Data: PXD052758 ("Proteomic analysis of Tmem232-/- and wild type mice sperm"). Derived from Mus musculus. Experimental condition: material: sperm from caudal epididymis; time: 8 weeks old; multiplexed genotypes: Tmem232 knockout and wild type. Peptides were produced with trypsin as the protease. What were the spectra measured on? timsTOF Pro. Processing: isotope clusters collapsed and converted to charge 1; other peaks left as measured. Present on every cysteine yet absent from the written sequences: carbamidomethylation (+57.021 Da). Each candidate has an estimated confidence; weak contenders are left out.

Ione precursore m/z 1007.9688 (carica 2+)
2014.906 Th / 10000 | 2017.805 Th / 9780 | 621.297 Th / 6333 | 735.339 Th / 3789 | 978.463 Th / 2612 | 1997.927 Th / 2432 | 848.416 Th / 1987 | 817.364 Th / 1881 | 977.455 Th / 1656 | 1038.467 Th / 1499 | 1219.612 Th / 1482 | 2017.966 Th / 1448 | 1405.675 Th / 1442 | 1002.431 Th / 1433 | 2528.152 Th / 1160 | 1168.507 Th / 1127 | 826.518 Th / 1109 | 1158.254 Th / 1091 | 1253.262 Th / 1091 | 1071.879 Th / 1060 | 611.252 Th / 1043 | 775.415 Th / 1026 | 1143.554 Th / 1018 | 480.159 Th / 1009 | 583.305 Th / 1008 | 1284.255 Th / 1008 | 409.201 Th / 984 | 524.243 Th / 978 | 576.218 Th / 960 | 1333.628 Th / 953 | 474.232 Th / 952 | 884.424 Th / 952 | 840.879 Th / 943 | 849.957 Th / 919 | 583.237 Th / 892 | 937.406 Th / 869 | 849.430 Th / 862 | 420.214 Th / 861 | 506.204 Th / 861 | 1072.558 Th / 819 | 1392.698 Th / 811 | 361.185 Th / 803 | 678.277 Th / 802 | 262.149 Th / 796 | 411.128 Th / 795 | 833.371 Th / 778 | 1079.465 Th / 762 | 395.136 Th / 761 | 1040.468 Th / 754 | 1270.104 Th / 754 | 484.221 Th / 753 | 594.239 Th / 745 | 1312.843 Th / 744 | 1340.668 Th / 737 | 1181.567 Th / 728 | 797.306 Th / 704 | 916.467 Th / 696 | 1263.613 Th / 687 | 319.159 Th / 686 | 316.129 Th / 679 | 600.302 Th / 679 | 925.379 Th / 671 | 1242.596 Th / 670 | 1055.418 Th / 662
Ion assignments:
262.15,y2
411.13,b3
480.16,b4-H2O
524.24,y4
611.25,b5
621.30,y5
735.34,y6
797.31,b7
848.42,y7
884.42,y15++
925.38,b8
977.46,y8
1038.47,b9
1072.56,y9-H2O
1333.63,y11
2014.91,precursor
Peptide: SCYSLADQLELNPDFSR
Confidence in the match: secure, 99%
Competing matches: nothing close
PTMs: only the fixed ones; Chemical formula: C86H131N23O31S; Precursor mass error: +6.4 ppm; Bond coverage: 12 of 16; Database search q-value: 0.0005; From protein: Glycogen debranching enzyme (Agl, F8VPN4); Position in protein: 171-187; Residues whose order the peaks leave open: S1-C2, S4-L5, D14-F15, S16-R17